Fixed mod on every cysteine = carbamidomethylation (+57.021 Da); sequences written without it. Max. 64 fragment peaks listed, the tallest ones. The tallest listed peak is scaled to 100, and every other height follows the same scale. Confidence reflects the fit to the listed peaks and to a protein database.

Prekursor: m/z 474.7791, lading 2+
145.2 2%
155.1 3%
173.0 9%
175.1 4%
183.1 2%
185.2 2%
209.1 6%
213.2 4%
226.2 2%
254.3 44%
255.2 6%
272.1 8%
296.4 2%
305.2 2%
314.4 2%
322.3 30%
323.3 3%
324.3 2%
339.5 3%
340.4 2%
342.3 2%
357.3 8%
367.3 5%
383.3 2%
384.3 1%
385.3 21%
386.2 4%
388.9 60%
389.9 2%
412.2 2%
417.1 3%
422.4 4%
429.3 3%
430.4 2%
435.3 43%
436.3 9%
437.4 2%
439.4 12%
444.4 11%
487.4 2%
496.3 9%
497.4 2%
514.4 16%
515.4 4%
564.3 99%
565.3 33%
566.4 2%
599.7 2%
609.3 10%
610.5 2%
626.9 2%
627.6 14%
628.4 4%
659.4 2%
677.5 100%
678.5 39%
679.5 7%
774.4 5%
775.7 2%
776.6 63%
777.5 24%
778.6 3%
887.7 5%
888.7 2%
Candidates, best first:
1. ATVLELFR	near certain
Explained intensity: 88%
Bonds covered: 7 of 7
Peak annotations: a2 145.2; b2-H2O 155.1; b2 173.0; y1 175.1; b3-H2O 254.3; b3 272.1; y2-NH3 305.2; y2 322.3; a4 357.3; b4-H2O 367.3; b4 385.3; b4 13C 386.2; y6 2+ 388.9; y3 435.3; y3 13C 436.3; y7 2+ 439.4; b5-H2O 496.3; b5-H2O 13C 497.4; b5 514.4; b5 13C 515.4; y4 564.3; y4 13C 565.3; b6-H2O 609.3; b6-H2O 13C 610.5; b6 627.6; b6 13C 628.4; y5 677.5; y5 13C 678.5; b7 774.4; y6 776.6; y6 13C 777.5

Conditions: The sample analysed here came from Gallus gallus. Experimental condition: material: spermatozoa. The protein sample was treated with trypsin for digestion. Instrument: LTQ Orbitrap Velos. Low-resolution MS/MS; allow 0.5 m/z on fragment masses.